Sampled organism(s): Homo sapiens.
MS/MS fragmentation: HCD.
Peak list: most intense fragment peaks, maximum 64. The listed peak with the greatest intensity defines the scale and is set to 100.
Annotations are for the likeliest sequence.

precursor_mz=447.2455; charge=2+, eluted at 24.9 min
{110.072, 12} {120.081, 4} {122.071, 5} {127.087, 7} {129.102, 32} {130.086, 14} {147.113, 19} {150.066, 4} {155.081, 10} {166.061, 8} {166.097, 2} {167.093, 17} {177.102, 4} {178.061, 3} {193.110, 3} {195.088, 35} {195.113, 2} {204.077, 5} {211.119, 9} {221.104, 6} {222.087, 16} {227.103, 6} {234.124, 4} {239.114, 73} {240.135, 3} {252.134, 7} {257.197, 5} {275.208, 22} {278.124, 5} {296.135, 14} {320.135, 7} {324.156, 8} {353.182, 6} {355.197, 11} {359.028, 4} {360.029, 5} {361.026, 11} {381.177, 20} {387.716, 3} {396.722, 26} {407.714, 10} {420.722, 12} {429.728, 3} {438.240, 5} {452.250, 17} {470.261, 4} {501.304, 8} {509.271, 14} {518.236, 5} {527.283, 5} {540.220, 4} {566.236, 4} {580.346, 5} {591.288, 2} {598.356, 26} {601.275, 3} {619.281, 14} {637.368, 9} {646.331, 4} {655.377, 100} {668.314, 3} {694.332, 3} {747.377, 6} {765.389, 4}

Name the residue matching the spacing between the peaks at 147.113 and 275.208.
The step is 128.095; lysine (K) has residue mass 128.095 and matches it.

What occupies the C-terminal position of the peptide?
It is lysine (K).

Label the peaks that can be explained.
147.113: y1 +K
275.208: y2 +K
501.304: y4 +PE
598.356: y5 +P
655.377: y6 +G
396.722: y7^2+ +H
239.114: b2 +TH
296.135: b3 +G
619.281: b6 +PPE
747.377: b7 +K
129.102: y1-18
130.086: y1-17
257.197: y2-18
580.346: y5-18
637.368: y6-18
387.716: y7-18^2+
221.104: b2-18
278.124: b3-18
601.275: b6-18
211.119: a2
591.288: a6
438.240: precursor-18^2+
127.087: internal GP-28
155.081: internal GP
167.093: internal HG-28
195.088: internal HG
195.113: internal PP
227.103: internal PE
252.134: internal GPP
324.156: internal PPE
355.197: internal PEK
381.177: internal GPPE
452.250: internal PPEK
110.072: immonium H

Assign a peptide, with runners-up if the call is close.
THGPPEKK (0.99)

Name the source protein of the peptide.
Very long-chain specific acyl-CoA dehydrogenase, mitochondrial (ACADVL, P49748), residues 292 to 299.

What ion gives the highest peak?
For m/z 655.377, the assignment is y6: the last 6 residues (GPPEKK), charge 1+.